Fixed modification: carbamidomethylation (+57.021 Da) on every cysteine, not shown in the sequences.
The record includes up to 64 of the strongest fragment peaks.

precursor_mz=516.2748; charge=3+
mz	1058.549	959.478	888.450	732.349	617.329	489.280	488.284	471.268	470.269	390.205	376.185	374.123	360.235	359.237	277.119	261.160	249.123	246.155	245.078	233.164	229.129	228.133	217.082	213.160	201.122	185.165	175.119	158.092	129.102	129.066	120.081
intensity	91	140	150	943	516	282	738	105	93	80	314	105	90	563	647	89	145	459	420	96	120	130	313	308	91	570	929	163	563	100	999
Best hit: VLFEVAGVDEELAR
Confidence: 0.99
Modifications: none | Molecular formula: C69H111N17O23 | Monoisotopic mass: 1545.8039 Da | Matched intensity: 94% | Bonds covered: 11 of 13 | Protein match: 50S ribosomal protein L16 (rplP, A0ACD4B4L4) | Residues: 102-115 | Order not fixed by the main ion series: V1-L2, G7-V8
Ion assignments: {"120.081": "F immonium", "129.066": "internal AG", "158.092": "y1-17", "175.119": "y1", "185.165": "a2", "213.160": "b2", "217.082": "internal DE-28", "228.133": "internal VAG", "229.129": "y2-17", "233.164": "internal LF-28", "245.078": "internal DE", "246.155": "y2", "249.123": "internal FE-28", "261.160": "internal LF", "277.119": "internal FE", "359.237": "y3", "360.235": "b3", "374.123": "internal DEE", "376.185": "internal FEV", "390.205": "internal LFE", "470.269": "y4-18", "471.268": "b4-18", "488.284": "y4", "489.280": "b4", "617.329": "y5", "732.349": "y6", "888.450": "y8", "959.478": "y9", "1058.549": "y10"}

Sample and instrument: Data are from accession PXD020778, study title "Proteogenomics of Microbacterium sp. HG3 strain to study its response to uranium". Taxon: Microbacterium sp. The sample: strain: HG3. Cleaved with trypsin. Measurements were performed with Q Exactive HF as the instrument.